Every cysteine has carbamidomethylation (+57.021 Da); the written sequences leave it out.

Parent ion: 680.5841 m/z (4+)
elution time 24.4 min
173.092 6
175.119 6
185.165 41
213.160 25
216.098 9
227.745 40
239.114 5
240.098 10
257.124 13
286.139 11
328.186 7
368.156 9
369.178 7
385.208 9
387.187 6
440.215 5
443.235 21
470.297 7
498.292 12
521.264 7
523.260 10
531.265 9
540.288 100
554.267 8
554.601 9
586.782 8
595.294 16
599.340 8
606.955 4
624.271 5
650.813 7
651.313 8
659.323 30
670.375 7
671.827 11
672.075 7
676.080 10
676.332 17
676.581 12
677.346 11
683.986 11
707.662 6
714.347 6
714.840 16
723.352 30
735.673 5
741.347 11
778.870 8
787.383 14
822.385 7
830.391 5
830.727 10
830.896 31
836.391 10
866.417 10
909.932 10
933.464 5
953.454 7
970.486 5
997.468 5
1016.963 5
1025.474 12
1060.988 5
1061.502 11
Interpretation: VLDGLTAGSSSASQQQQQQQHPPGNR (99%)
Modified residues: none
Chemical formula: C110H179N39O42
Error: +0.1 ppm
Backbone bonds with an ion: 20 of 25
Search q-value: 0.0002
Order not shown by the fragments: V1-L2, G8-S9, P23-N25
Peak identities:
173.092 6 <internal-TA>
175.119 6 <y1>
185.165 41 <a2>
213.160 25 <b2>
216.098 9 <internal-SQ>
227.745 40 <n/a>
239.114 5 <n/a>
240.098 10 <n/a>
257.124 13 <internal-QQ>
286.139 11 <internal-LDG>
328.186 7 <b3>
368.156 9 <n/a>
369.178 7 <n/a>
385.208 9 <b4>
387.187 6 <internal-DGLT>
440.215 5 <n/a>
443.235 21 <y4>
470.297 7 <a5>
498.292 12 <b5>
521.264 7 <n/a>
523.260 10 <y5-NH3>
531.265 9 <y9++>
540.288 100 <y5>
554.267 8 <y14+++>
554.601 9 <y14+++ isotope>
586.782 8 <y10-NH3++>
595.294 16 <y10++>
599.340 8 <b6>
606.955 4 <y16+++>
624.271 5 <n/a>
650.813 7 <y11-NH3++>
651.313 8 <y11-NH3++ isotope>
659.323 30 <y11++>
670.375 7 <b7>
671.827 11 <n/a>
672.075 7 <n/a>
676.080 10 <precursor-H2O++++>
676.332 17 <precursor-NH3++++>
676.581 12 <precursor-NH3++++ isotope>
677.346 11 <y6>
683.986 11 <y19+++>
707.662 6 <y20+++>
714.347 6 <n/a>
714.840 16 <y12-NH3++>
723.352 30 <y12++>
735.673 5 <n/a>
741.347 11 <y21+++>
778.870 8 <y13-NH3++>
787.383 14 <y13++>
822.385 7 <y14-NH3++>
830.391 5 <n/a>
830.727 10 <n/a>
830.896 31 <y14++>
836.391 10 <y24+++>
866.417 10 <y15++>
909.932 10 <y16++>
933.464 5 <y8>
953.454 7 <y17++>
970.486 5 <b11-H2O>
997.468 5 <n/a>
1016.963 5 <y19-NH3++>
1025.474 12 <y19++>
1060.988 5 <y20++>
1061.502 11 <n/a>

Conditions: Enzyme used for proteolysis: trypsin. Fragment ions were generated by HCD.